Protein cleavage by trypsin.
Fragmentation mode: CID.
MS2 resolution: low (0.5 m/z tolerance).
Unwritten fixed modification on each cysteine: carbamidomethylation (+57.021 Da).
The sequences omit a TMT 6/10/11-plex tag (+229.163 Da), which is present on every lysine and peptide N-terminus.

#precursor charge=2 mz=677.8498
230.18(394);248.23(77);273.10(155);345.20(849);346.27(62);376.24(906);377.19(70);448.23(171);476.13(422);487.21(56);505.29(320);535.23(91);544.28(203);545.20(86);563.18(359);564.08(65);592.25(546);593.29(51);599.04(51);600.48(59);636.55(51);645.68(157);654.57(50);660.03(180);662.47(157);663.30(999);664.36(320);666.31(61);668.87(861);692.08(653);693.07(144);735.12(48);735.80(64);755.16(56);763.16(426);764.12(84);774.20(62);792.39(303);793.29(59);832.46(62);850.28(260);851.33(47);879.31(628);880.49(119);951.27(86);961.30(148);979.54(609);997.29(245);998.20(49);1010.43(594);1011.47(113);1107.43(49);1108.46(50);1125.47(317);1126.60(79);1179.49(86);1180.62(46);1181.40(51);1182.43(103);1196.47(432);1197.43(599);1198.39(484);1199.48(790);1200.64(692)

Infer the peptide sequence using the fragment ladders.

The precursor at m/z 677.8498, charge 2+, has a neutral mass of 1353.685 Da.

y series (read from the C-terminus; start 19.018, water plus a proton):
y1 376.24: +357.22 = K(+229.16)
y2 505.29: +129.05 = E
y3 592.25: +86.96 = S
y4 663.30: +71.05 = A
y5 792.39: +129.09 = E
y6 879.31: +86.92 = S
y7 1010.43: +131.12 = M
What remains between the final y ion and the whole peptide (MH+)? 344.26 = D with the terminal +229.16

Beginning at a proton (1.007), read the b ions from the N-terminus:
b1 345.20: +344.19 = D with the terminal +229.16
b2 476.13: +130.93 = M
b3 563.18: +87.05 = S
b5 763.16: +199.98 = a gap that may be A + E, or L/I + S, or T + V (this step gives no order)
b6 850.28: +87.12 = S
Interval from the last b ion to the full peptide (MH+ less H2O): 486.40 = a gap that may be E + K(+229.16) (this step gives no order)

The match is the peptide DMSEASEK. Its calculated mass is 1353.685 Da.

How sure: almost certain
Peak identities: 345.20 = b1, 376.24 = y1, 377.19 = y1+i, 448.23 = a2, 476.13 = b2, 487.21 = y2-18, 505.29 = y2, 535.23 = a3, 563.18 = b3, 564.08 = b3+i, 592.25 = y3, 593.29 = y3+i, 663.30 = y4, 664.36 = y4+i, 668.87 = precursor-18(2+), 763.16 = b5, 764.12 = b5+i, 792.39 = y5, 793.29 = y5+i, 850.28 = b6, 851.33 = b6+i, 879.31 = y6, 880.49 = y6+i, 961.30 = b7-18, 1010.43 = y7, 1011.47 = y7+i